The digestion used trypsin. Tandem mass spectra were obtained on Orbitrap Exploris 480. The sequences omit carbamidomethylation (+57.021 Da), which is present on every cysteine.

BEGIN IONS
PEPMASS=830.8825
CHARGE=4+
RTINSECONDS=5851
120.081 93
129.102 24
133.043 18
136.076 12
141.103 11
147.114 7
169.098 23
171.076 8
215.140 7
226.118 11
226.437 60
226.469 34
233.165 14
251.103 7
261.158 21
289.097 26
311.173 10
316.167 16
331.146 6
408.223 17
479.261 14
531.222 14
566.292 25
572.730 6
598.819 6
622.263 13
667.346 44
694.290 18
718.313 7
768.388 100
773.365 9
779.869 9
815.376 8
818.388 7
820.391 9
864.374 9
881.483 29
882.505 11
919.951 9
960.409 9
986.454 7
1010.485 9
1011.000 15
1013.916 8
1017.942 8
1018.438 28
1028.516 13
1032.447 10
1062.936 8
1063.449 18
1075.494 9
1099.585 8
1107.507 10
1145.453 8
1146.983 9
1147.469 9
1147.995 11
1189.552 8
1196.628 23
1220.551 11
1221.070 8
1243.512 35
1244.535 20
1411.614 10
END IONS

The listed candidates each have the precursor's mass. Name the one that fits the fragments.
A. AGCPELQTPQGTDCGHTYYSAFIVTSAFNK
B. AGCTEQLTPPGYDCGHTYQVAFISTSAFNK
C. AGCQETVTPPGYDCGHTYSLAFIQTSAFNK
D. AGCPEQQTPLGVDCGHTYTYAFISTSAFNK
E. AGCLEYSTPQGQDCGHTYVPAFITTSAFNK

E; AGCLEYSTPQGQDCGHTYVPAFITTSAFNK. b and y ion matches: 8 for A, 7 for B, 7 for C, 7 for D and 17 for E.

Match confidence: almost certain, 99%
Peak identities: 768.39: y7; 120.08: imm(F); 667.35: y6; 881.48: y8; 289.10: b3; 566.29: y5; 129.10: y1-H2O; 1196.63: y11; 169.10: internal PA; 261.16: y2; 133.04: imm(C(cam)); 694.29: b6; 408.22: y3; 316.17: internal PAF; 479.26: y4; 531.22: b5; 136.08: imm(Y); 226.12: internal PQ; 141.10: internal PA-CO; 1107.51: y20(2+); 1147.47: b11-NH3; 1146.98: b21(2+); 1062.94: b19(2+); 1099.59: y10; 251.10: internal YS; 147.11: y1; 215.14: internal IT; 331.15: internal GCL; 598.82: y11(2+)